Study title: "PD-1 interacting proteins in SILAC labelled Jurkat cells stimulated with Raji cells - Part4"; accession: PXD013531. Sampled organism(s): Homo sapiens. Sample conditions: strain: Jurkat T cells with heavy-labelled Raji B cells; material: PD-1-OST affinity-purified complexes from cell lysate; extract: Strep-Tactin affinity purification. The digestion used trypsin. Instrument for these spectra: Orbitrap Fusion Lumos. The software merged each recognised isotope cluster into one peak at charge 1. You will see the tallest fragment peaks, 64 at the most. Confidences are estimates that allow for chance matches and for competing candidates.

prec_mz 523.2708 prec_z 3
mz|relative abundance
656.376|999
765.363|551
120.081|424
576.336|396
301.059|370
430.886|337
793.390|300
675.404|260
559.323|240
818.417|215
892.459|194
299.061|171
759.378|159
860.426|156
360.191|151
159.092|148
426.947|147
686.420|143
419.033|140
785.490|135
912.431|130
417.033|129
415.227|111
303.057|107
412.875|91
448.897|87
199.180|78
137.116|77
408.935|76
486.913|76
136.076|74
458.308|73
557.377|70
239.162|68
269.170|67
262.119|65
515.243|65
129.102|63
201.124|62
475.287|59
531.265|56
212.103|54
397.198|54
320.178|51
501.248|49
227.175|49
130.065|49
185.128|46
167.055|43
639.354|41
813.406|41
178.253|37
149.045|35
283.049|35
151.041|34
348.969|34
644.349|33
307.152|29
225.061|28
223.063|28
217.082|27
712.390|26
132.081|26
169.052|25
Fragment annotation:
ion	m/z
y1 +R[+10.0083]	185.128
y4 +NLF	559.323
y5 +P	656.376
b7	765.363
b8 +F	912.431
y5-NH3	639.354
y5-NH3²⁺	320.178
imm F	120.081
Sequence: K[+8.0142]VNNADDFPNLFR[+10.0083]
Match confidence: moderate, 65%
Alternatives: something else, very low, 35%